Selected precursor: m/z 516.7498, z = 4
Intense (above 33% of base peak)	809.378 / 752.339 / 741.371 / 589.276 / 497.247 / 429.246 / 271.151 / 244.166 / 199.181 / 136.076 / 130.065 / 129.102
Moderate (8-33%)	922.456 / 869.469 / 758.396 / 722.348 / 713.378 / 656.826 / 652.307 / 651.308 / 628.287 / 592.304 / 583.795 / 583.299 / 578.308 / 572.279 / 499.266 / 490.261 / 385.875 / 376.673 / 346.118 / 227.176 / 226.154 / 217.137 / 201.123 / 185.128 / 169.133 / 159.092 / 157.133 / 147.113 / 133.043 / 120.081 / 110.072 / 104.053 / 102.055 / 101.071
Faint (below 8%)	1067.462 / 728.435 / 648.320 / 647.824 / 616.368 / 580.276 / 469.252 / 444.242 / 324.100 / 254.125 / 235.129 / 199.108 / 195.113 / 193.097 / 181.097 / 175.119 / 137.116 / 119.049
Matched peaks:
147.113  y(1) +K
244.166  y(2) +P
429.246  y(4) +GQ
589.276  y(5) +C[+57.0215]
752.339  y(6) +Y
376.673  y(6) 2+
1067.462  y(8) +WE
271.151  b(2) +RN
497.247  b(4) +PE
628.287  b(5) +M
741.371  b(6) +L
869.469  b(7) +K
499.266  b(8) 2+ +Q
592.304  b(9) 2+ +W
656.826  b(10) 2+ +E
129.102  y(1)-H2O
226.154  y(2)-H2O
254.125  b(2)-NH3
490.261  b(8)-H2O 2+
583.299  b(9)-H2O 2+
583.795  b(9)-NH3 2+
647.824  b(10)-H2O 2+
648.320  b(10)-NH3 2+
469.252  a(4)
713.378  a(6)
324.100  YC[+57.0215] internal
346.118  C[+57.0215]GQ internal
572.279  KQWE internal
101.071  Imm-Q
102.055  Imm-E
104.053  Imm-M
133.043  Imm-C(cam)
136.076  Imm-Y
159.092  Imm-W
Possible identities:
  RNPEMLKQWEYC[+57.0215]GQPK (almost certain)
PTMs: carbamidomethylation on C12; Elemental formula: C90H138N26O26S2; Calculated mass: 2062.9717 Da; Intensity explained: 65%; Organism: Homo sapiens

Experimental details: The biological material was derived from Homo sapiens. Protease: trypsin. Spectra were acquired by HCD fragmentation.